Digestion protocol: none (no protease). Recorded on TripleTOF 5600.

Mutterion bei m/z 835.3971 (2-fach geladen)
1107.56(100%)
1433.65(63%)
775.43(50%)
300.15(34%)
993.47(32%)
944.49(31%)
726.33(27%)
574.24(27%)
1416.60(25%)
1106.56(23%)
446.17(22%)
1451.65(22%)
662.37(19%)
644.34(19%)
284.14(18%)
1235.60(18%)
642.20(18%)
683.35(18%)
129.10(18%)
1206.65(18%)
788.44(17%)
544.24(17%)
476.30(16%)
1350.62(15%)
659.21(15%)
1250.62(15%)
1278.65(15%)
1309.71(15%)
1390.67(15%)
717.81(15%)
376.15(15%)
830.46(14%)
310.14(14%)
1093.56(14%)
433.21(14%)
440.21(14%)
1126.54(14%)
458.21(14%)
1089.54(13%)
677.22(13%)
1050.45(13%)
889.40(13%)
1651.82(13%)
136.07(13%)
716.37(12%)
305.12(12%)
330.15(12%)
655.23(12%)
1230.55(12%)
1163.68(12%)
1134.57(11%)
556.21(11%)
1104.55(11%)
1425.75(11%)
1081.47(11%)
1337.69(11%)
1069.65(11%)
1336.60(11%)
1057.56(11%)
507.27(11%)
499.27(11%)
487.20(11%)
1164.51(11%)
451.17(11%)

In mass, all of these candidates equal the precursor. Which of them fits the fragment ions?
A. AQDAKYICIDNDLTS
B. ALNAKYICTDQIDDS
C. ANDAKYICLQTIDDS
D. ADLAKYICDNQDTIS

D; ADLAKYICDNQDTIS.

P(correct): 99%
Interpreted peaks: b3 at 300.15, b5 at 499.27, b6 at 662.37, b7 at 775.43, b9 at 993.47, b11 at 1235.60, b12 at 1350.62, b13 at 1451.65, b13^2+ at 726.33, b6-H2O at 644.34, b10-H2O at 1089.54, b13-H2O at 1433.65, b13-NH3^2+ at 717.81, internal ICDN at 446.17